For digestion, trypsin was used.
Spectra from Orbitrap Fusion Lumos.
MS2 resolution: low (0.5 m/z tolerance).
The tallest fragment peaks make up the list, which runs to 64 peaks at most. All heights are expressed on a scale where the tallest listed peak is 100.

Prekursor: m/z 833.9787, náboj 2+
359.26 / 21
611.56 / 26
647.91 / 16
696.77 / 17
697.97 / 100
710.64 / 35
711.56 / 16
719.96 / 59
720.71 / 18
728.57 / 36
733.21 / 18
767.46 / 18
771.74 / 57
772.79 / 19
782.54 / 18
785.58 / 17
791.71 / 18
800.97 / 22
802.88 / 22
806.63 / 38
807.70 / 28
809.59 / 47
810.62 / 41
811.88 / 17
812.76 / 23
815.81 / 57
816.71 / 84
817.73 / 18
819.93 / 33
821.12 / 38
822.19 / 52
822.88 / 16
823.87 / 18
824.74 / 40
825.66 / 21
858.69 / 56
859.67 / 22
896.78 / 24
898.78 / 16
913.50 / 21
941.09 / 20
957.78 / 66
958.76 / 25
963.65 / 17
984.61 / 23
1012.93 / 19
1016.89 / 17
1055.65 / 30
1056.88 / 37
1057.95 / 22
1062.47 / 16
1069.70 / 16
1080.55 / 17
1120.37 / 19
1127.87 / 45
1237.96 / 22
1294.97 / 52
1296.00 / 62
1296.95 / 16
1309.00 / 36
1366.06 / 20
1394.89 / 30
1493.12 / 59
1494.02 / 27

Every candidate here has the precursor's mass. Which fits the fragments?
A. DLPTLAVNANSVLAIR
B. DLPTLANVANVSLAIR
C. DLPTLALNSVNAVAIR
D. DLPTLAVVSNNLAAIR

DLPTLAVVSNNLAAIR, labeled D. Ion types: b and y; matched: 11 for A, 9 for B, 7 for C and 14 for D.

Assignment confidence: 99%
Labelled peaks: b6 at 611.56 | b7 at 710.64 | b7 13C at 711.56 | y7 at 771.74 | y7 13C at 772.79 | b8-H2O at 791.71 | b8 at 809.59 | y8 at 858.69 | y8 13C at 859.67 | b9 at 896.78 | y9 at 957.78 | y9 13C at 958.76 | y10 at 1056.88 | y10 13C at 1057.95 | y11 at 1127.87 | b12 at 1237.96 | b13 at 1309.00 | b15 at 1493.12 | b15 13C at 1494.02